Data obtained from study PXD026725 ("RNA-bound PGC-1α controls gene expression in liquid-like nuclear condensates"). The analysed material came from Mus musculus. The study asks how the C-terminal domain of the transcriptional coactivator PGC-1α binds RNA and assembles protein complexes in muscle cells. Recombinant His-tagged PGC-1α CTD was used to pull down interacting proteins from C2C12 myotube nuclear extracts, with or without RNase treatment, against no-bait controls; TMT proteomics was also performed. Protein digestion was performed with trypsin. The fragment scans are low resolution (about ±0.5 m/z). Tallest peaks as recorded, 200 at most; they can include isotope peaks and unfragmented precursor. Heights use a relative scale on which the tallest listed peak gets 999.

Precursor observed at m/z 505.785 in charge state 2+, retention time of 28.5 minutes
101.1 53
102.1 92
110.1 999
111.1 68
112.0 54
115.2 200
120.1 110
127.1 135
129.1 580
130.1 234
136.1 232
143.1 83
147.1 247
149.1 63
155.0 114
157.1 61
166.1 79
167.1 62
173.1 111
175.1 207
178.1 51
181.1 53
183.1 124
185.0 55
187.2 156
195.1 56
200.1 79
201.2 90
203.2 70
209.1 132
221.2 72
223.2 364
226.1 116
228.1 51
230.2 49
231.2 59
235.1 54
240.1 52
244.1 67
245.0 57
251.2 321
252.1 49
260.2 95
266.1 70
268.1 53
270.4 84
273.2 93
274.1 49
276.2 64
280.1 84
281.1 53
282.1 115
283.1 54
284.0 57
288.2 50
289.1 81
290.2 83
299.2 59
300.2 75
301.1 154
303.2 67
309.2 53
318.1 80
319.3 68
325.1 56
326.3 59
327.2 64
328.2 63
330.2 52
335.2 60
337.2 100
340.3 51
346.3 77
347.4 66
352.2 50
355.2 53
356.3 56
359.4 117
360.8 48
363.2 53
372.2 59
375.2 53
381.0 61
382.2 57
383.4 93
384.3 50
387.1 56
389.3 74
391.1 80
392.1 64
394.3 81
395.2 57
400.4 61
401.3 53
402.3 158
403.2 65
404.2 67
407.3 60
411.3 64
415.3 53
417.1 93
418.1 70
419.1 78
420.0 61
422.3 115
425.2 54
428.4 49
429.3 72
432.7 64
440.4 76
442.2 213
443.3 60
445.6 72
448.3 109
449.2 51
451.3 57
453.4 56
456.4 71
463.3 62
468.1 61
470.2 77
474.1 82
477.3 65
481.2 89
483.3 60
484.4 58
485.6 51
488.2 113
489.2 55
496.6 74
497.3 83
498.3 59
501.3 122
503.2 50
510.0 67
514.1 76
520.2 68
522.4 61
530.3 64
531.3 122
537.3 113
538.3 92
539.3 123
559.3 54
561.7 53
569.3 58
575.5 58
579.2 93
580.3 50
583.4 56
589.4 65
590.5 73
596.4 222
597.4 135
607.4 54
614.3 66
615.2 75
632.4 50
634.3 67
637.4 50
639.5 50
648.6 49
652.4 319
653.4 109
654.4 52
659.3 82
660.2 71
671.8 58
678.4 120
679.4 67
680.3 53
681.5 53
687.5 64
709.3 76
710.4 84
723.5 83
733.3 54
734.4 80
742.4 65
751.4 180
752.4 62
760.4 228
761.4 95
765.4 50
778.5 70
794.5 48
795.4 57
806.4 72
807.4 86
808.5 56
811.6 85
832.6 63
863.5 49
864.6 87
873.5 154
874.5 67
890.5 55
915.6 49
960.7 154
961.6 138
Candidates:
1. HLTEGNVLK, probability 99%
Modified residues: none | Calculated mass: 1009.5556 Da | Explained intensity: 19% | Protein's organism: Mus musculus | Measured neutral mass: 1009.555 Da | Residues whose order the peaks leave open: G5-N6
Assignments:
- 129.1: y1-H2O
- 223.2: a2
- 251.2: b2
- 652.4: b6
- 147.1: y1
- 760.4: y7
- 751.4: b7
- 873.5: y8
- 359.4: y3
- 653.4: b6 isotope
- 260.2: y2
- 761.4: y7 isotope
- 481.2: b4
- 659.3: y6
- 734.4: b7-NH3
- 634.3: b6-H2O
- 874.5: y8 isotope
- 742.4: y7-H2O
- 530.3: y5
- 752.4: b7 isotope
- 463.3: b4-H2O
- 352.2: b3